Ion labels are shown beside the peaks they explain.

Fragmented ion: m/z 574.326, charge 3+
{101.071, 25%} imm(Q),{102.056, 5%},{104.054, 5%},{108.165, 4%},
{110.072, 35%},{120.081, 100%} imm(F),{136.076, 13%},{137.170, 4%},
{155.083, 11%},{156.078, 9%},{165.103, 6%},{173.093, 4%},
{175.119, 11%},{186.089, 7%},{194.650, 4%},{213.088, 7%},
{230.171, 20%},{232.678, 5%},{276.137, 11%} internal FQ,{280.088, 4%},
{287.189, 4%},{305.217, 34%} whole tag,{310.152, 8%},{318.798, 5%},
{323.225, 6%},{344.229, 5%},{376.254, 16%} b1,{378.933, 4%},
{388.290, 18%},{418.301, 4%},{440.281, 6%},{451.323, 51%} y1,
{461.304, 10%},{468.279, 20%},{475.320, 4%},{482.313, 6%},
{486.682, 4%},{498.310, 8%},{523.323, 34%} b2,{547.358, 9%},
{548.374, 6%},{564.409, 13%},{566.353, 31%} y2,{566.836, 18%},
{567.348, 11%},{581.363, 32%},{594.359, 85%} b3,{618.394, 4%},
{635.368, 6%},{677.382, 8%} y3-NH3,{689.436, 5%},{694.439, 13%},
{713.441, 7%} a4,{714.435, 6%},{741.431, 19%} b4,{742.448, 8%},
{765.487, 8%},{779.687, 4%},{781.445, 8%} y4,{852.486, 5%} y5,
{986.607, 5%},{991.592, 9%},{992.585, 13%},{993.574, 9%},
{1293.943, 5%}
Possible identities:
1. [TMTpro]-AFAFQASQDK[TMTpro], 0.99
Modified residues: a TMTpro tag on the N-terminus and a TMTpro tag on K10
Elemental formula: C66[13C]14H123N15[15N]4O22
Calculated mass: 1719.9441 Da
Explained intensity: 49%
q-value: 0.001
Observed mass: 1719.956 Da
Stretches of unproven order: S7-Q8

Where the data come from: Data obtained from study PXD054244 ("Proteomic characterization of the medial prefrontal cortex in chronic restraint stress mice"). Sample: Mus musculus. Conditions of this sample: material: medial prefrontal cortex. Proteins were cut into peptides with trypsin. Spectra from Orbitrap Fusion Lumos.